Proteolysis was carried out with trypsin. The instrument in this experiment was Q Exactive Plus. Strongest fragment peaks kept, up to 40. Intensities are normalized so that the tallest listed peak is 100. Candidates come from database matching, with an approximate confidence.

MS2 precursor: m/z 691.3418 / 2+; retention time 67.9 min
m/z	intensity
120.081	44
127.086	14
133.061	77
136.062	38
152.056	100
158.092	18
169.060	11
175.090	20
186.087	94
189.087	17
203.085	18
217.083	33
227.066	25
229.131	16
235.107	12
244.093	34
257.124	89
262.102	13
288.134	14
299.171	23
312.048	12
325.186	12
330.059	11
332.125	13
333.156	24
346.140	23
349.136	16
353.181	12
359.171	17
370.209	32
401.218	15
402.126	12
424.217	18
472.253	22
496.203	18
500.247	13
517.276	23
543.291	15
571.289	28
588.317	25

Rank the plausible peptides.
NAALFALGQFSEN (confidence 99%)

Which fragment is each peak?
186.087 [b2], 257.124 [b3], 133.061 [y1], 120.081 [imm F], 244.093 [y2-18], 217.083 [internal SE], 370.209 [b4], 571.289 [b6-17], 588.317 [b6], 333.156 [internal GQF], 517.276 [b5], 299.171 [internal LGQ], 496.203 [y4], 158.092 [a2], 189.087 [internal SE-28], 229.131 [a3], 349.136 [y3], 500.247 [b5-17], 262.102 [y2], 235.107 [internal FS], 353.181 [b4-17], 169.060 [b2-17]

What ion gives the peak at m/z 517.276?
The peak at m/z 517.276 is b5: the first 5 residues (NAALF), charge 1+.

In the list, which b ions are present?
b2, b3, b4, b5 and b6.

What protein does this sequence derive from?
Importin-4 (IPO4, Q8TEX9), residues 412 to 424.

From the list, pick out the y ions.
y1, y2, y3 and y4.